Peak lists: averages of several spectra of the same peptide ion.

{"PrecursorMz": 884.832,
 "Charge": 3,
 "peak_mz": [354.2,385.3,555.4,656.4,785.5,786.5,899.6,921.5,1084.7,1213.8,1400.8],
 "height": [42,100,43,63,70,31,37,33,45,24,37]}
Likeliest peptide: AAQTVLIVEDLVTSGASVLETVAPLR
Estimated confidence: 0.60
Close rivals: none
Assignments: 385.3: y3, 555.4: y5, 656.4: y6, 785.5: y7, 1084.7: y10, 1400.8: y14, 354.2: b4-H2O, 786.5: y7 13C

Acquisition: This one is from Zea mays. Fragmentation was done with HCD. Fragment m/z values are accurate only to about 0.5.